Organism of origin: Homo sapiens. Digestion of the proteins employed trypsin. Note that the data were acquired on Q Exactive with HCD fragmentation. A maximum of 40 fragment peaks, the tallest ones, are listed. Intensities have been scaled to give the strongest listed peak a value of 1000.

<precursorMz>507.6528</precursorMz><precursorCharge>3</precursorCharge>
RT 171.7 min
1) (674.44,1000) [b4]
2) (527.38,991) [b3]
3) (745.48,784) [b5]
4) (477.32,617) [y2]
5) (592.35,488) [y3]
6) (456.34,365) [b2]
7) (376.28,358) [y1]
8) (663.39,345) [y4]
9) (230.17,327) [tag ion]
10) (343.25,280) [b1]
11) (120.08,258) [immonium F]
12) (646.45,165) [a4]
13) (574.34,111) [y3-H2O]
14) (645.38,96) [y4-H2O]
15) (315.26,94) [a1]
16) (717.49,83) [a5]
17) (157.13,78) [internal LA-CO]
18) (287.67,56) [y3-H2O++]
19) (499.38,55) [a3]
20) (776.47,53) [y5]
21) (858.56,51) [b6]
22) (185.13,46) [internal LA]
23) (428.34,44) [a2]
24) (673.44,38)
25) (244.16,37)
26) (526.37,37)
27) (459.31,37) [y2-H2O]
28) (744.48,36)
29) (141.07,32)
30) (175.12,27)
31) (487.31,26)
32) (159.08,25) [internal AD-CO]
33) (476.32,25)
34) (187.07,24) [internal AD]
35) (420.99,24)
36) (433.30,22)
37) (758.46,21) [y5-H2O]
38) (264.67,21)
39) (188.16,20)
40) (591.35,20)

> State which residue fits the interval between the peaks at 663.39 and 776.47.
The observed gap, 113.08, agrees with the residue mass of leucine or isoleucine (L/I), 113.08.

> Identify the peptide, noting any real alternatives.
1. (tmt)-LLAFALADTK(tmt) - 99%

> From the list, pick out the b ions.
b1, b2, b3, b4, b5 and b6.

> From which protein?
Anaphase-promoting complex subunit 4 (ANAPC4, Q9UJX5), residues 79 to 88.

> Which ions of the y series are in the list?
y1, y2, y3, y4 and y5.

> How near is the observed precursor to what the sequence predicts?
Expected m/z 507.6533; deviation -0.9 ppm.